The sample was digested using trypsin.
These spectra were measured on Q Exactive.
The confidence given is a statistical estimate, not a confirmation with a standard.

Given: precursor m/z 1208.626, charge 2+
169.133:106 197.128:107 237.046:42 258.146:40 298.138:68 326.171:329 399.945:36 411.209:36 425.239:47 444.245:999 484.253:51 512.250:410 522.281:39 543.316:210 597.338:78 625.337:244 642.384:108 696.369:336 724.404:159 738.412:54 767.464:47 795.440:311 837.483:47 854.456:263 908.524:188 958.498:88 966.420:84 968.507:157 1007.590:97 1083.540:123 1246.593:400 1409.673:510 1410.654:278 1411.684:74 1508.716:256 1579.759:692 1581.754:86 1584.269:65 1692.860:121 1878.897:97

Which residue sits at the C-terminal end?
Lysine (K).

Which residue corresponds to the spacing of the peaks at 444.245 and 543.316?
They sit 99.071 apart, and that matches valine (V) (residue mass 99.068).

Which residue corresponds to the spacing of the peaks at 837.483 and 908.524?
The peaks are 71.041 apart, matching alanine (A) with residue mass 71.037.

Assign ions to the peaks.
444.245 (y4), 543.316 (y5 +V), 642.384 (y6 +V), 854.456 (y8 +PD), 968.507 (y9 +N), 1083.540 (y10 +D), 1246.593 (y11 +Y), 1409.673 (y12 +Y), 1508.716 (y13 +V), 1579.759 (y14 +A), 1692.860 (y15 +I), 1878.897 (y16 +W), 724.404 (b6), 837.483 (b7 +I), 908.524 (b8 +A), 1007.590 (b9 +V), 258.146 (y2-H2O), 169.133 (internal VP-CO), 197.128 (internal VP), 298.138 (internal PAE), 326.171 (internal PVE), 425.239 (internal VPVE), 512.250 (internal PVEW), 625.337 (internal PVEWI), 696.369 (internal PVEWIA)

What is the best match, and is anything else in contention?
IVPVEWIAVYYDNPDVVPAEK - very high

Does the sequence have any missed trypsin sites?
No.